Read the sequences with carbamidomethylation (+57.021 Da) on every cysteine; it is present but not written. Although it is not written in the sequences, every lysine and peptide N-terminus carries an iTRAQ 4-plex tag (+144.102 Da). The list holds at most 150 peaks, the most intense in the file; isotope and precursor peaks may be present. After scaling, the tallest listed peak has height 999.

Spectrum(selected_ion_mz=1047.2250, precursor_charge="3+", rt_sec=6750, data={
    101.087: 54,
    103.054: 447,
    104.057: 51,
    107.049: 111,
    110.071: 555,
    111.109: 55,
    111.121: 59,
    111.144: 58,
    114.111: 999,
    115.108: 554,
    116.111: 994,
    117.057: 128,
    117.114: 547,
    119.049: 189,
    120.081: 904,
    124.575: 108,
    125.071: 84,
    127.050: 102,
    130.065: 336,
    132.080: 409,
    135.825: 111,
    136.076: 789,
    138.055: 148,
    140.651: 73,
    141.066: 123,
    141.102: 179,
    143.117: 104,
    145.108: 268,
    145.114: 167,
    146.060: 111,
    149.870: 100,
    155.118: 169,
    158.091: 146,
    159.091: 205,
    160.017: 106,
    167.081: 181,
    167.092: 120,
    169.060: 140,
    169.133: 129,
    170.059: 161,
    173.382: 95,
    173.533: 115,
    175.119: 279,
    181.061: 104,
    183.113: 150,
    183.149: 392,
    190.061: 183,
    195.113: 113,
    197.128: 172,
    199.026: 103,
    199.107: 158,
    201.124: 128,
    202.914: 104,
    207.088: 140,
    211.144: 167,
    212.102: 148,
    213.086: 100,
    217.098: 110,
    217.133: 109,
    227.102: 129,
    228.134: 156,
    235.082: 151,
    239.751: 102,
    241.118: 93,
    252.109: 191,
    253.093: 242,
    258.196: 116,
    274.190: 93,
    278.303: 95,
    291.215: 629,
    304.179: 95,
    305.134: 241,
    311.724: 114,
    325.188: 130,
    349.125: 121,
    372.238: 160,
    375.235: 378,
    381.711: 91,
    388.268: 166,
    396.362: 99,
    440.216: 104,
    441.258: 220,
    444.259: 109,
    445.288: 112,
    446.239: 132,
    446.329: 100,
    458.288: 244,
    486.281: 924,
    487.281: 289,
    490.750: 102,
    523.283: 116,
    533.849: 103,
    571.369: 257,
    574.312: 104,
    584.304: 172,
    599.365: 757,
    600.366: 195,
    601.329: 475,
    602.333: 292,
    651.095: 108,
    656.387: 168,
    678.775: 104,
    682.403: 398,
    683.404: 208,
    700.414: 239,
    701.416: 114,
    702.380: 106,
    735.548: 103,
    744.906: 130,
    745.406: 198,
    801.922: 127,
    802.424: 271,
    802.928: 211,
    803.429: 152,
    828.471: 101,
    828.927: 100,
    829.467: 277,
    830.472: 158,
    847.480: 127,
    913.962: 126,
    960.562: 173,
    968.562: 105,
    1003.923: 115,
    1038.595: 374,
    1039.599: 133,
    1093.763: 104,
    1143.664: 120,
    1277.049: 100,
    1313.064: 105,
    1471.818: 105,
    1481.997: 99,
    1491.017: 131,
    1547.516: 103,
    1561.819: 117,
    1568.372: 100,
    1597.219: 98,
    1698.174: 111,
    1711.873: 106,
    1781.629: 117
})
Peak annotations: [(114.11, "reporter ion"), (116.11, "reporter ion"), (486.28, "b3"), (120.08, "F immonium"), (136.08, "Y immonium"), (599.37, "b4"), (110.07, "H immonium"), (115.11, "reporter ion"), (117.11, "reporter ion"), (601.33, "y5"), (682.40, "b5-H2O"), (375.24, "y3"), (1038.60, "y9"), (602.33, "y5 13C"), (487.28, "b3 13C"), (175.12, "y1"), (829.47, "b6-H2O"), (145.11, "tag ion"), (571.37, "a4"), (458.29, "a3"), (700.41, "b5"), (683.40, "b5-H2O 13C"), (745.41, "b11++ 13C"), (600.37, "b4 13C"), (960.56, "b7"), (584.30, "y5-NH3"), (372.24, "b2"), (830.47, "b6-H2O 13C"), (158.09, "y1-NH3"), (1039.60, "y9 13C"), (744.91, "b11++"), (325.19, "int PLN"), (847.48, "b6"), (801.92, "b12++"), (258.20, "b1"), (701.42, "b5 13C"), (828.93, "b13-NH3++")]
ID: LNNLTFLYLDHNALESVPLNLPESLR [firm]
Modifications: only the fixed ones
Calculated monoisotopic mass: 3138.6835 Da
Mass error: -9.7 ppm
Bonds covered: 13 of 25
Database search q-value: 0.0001
From protein: Mimecan (OGN, P20774)
Residues: 212-237

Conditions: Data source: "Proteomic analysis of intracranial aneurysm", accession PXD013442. The sample originates from Homo sapiens. Conditions of this sample: material: brain vessel tissue; groups in itraq mix: control and three intracranial aneurysm subgroups (pooled). Enzyme used for proteolysis: trypsin. Spectra were acquired by HCD fragmentation; the instrument was LTQ Orbitrap.